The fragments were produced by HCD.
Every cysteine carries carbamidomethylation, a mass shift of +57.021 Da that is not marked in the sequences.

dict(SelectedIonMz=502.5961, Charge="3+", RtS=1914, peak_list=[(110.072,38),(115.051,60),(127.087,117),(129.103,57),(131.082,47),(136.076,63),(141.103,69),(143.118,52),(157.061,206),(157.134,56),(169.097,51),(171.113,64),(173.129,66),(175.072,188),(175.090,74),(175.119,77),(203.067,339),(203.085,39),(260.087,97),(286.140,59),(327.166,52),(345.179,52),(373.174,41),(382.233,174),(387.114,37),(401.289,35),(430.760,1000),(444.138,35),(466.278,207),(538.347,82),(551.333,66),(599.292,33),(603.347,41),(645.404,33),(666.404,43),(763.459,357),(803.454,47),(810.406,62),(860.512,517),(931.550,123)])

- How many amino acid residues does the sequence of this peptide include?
  It has 14 residues.

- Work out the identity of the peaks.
  - imm. H, 110.072
- internal-AP-CO, 141.103
- internal-GL-CO, 143.118
- internal-AP, 169.097
- internal-GL, 171.113
- a2, 175.072
- y1, 175.119
- b2, 203.067
- internal-SDG, 260.087
- internal-DGL, 286.140
- internal-SDGL, 373.174
- y6 2+, 382.233
- b4-H2O, 387.114
- y3, 401.289
- y7 2+, 430.760
- b5-H2O, 444.138
- y8 2+, 466.278
- y4, 538.347
- y10 2+, 551.333
- y5, 666.404
- y6, 763.459
- y7, 860.512
- y8, 931.550

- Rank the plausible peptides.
  SDSDGLAPPQHLIR
Confidence: 0.99

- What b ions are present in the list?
  b2.